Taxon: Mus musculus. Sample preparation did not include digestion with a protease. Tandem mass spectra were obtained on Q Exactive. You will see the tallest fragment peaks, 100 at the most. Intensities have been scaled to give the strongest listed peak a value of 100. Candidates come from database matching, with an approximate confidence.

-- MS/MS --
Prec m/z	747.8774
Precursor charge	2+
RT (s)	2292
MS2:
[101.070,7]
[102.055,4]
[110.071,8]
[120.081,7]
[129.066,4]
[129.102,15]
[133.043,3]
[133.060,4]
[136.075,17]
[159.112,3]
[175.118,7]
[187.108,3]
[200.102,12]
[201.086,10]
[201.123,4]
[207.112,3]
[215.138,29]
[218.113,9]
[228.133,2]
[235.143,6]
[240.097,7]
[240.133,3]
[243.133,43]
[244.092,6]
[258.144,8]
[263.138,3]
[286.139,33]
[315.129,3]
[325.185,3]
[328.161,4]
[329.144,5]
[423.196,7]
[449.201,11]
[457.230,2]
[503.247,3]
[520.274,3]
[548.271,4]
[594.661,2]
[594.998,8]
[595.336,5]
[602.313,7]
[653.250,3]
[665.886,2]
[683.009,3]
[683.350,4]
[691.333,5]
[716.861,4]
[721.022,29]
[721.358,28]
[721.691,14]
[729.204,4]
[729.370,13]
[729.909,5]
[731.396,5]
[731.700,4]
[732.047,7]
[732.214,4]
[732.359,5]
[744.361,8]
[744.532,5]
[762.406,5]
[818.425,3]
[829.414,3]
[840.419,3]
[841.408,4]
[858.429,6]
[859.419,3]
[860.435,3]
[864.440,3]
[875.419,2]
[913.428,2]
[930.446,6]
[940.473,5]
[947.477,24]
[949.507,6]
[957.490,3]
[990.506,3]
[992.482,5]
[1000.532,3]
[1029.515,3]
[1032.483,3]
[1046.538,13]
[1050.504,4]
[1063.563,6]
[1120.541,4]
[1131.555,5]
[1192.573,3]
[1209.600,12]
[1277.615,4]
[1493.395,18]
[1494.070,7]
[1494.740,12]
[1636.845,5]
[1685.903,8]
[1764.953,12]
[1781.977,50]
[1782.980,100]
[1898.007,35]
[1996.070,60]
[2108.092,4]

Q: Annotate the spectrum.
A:
218.11  y2
731.40  y7
860.44  y8
947.48  y9
1046.54  y10
1209.60  y11
286.14  b3
449.20  b4
548.27  b5
1050.50  b10
1277.62  b12
200.10  y2-H2O
201.09  y2-NH3
328.16  y3-H2O
329.14  y3-NH3
930.45  y9-NH3
1029.52  y10-NH3
1192.57  y11-NH3
875.42  b8-NH3
1032.48  b10-H2O
1131.56  b11-H2O
258.14  a3
520.27  a5
1494.74  p
101.07  imm(Q)
102.06  imm(E)
136.08  imm(Y)

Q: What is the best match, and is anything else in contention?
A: DGIYVSEKGTVQQA
Confidence: 0.99